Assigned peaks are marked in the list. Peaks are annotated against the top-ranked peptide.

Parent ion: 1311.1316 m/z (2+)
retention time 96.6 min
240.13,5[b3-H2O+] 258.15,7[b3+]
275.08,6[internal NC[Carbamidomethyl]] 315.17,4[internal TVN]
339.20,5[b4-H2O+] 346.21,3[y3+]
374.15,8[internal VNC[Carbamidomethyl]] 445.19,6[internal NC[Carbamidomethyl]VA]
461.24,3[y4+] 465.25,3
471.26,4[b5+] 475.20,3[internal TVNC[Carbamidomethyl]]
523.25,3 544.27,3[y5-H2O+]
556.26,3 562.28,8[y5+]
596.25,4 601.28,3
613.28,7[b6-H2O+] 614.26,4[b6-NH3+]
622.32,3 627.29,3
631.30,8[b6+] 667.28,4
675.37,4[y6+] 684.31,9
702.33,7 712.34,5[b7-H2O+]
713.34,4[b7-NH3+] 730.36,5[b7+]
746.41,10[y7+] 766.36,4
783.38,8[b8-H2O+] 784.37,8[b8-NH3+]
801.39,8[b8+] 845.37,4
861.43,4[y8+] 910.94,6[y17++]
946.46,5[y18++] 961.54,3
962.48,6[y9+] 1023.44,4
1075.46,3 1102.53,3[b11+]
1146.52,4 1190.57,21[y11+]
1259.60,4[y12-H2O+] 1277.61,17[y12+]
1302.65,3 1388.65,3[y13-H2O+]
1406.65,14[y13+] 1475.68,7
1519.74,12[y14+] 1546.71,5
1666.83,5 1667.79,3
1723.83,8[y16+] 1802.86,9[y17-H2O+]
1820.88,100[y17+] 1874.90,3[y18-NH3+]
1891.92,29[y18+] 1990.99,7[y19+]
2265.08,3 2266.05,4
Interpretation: GVTVNC[Carbamidomethyl]VAPGFIESPMTDALTDAQK, 0.99
Theoretical neutral mass: 2620.2513 Da
Precursor mass error: -1.0 ppm
Backbone bonds with an ion: 17 of 24
Protein match: 3-oxoacyl-[acyl-carrier-protein] reductase (fabG, A0ABX6EHI8)
Protein positions: 174-198
Order not shown by the fragments: G1-T3, V4-N5, G10-F11, P15-M16, A23-K25

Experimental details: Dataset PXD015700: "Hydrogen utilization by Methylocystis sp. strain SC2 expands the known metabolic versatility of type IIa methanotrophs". Species sampled: Methylocystis hydrogenophila. Experimental condition: strain: SC2; material: cells. The protease used was trypsin. Recorded on Q Exactive.